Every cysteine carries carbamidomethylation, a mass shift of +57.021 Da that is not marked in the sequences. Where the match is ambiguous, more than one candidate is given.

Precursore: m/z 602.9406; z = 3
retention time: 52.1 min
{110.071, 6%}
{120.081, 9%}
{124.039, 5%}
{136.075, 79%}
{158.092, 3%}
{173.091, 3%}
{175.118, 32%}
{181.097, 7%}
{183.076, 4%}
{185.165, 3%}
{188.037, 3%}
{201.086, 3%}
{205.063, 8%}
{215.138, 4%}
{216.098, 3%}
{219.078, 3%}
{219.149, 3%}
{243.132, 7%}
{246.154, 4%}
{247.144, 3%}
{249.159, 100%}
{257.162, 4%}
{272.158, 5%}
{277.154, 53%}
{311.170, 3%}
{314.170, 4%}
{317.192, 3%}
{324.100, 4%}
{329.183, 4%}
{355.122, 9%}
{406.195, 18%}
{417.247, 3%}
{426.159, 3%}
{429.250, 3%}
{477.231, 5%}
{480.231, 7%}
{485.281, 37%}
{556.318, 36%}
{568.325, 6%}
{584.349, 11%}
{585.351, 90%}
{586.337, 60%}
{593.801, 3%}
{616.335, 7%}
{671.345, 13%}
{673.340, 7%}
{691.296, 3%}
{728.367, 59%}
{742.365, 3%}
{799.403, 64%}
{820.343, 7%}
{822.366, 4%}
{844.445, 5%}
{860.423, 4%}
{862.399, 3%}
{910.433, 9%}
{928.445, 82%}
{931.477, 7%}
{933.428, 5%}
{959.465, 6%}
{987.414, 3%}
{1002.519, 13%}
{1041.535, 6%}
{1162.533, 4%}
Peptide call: YCLAHGGNGGFGNAHFK - 90%
Mods: only the fixed ones
Theoretical neutral mass: 1805.8056 Da
Precursor error: -3.1 ppm
Explained intensity: 18%
Cleavages seen: 5 of 16
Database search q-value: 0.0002
Precursor neutral mass: 1805.800 Da
Annotated peaks:
- y6, 673.340
- y12, 1162.533
- y15^2, 742.365
- y16^2, 822.366
- b2, 324.100
- b10, 987.414
- y2-NH3, 277.154
- y4-NH3^2, 243.132
- imm. H, 110.071
- imm. F, 120.081
- imm. Y, 136.075
Likely interfering peptide: YLEAGDAPAAAR [z=2] - y1 175.118, y2 246.154, y3 317.192, b3 406.195, b4 477.231, y5 485.281, y6 556.318, y7 671.345, y8 728.367, y9 799.403, y10 928.445, y11 1041.535

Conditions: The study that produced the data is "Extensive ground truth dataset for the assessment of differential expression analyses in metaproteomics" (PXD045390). The digestion used trypsin. How were the spectra acquired? On Orbitrap Exploris 480, using HCD.